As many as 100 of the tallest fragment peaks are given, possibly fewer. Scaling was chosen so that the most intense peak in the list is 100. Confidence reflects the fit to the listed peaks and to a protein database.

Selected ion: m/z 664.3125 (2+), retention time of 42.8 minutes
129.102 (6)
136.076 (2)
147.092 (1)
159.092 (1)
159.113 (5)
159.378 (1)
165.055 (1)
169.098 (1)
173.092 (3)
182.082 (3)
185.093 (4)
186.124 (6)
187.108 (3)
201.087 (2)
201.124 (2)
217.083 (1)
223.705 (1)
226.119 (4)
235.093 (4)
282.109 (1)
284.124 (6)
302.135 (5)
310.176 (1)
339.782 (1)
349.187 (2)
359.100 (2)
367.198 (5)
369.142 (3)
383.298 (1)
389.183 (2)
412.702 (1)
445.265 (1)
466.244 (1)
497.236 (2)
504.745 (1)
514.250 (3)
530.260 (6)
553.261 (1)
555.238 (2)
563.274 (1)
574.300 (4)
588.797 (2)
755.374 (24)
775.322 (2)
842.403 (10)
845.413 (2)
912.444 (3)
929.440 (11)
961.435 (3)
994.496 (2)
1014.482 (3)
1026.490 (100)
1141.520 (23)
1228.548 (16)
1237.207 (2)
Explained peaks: 136.076 -> imm(Y), 159.113 -> a2, 169.098 -> b2-H2O, 182.082 -> y1, 185.093 -> internal PS, 186.124 -> internal GK, 187.108 -> b2, 226.119 -> internal PQ, 284.124 -> b3-H2O, 302.135 -> b3, 310.176 -> y2, 349.187 -> y3-H2O, 367.198 -> y3, 389.183 -> internal PQY, 412.702 -> y7-H2O++, 497.236 -> internal PSSPQ, 504.745 -> y9-H2O++, 530.260 -> y4, 555.238 -> b6-H2O, 574.300 -> internal PQYGK, 755.374 -> y6, 842.403 -> y7, 929.440 -> y8, 961.435 -> b9, 1026.490 -> y9, 1141.520 -> y10, 1228.548 -> y11
Matches:
1. VSDPSSPQYGKY (0.99)
PTMs: none | Molecular formula: C59H86N14O21 | Calculated monoisotopic mass: 1326.6092 Da | Mass error: +0.9 ppm | Backbone bonds with an ion: 10 of 11 | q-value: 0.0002 | From protein: Tripeptidyl-peptidase 1 (TPP1, O14773) | Residues: 68-79 | Species: Homo sapiens | Order not shown by the fragments: P7-Q8

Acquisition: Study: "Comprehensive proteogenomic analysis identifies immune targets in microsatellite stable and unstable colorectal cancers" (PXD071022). Biological source: Homo sapiens. Experimental condition: material: primary tumor tissue (colon); clinical group: colorectal signet ring cell carcinoma; extract: HLA class I peptides (W6/32 immunoprecipitation). Protease digestion: not performed. The mass spectrometer was Orbitrap Ascend.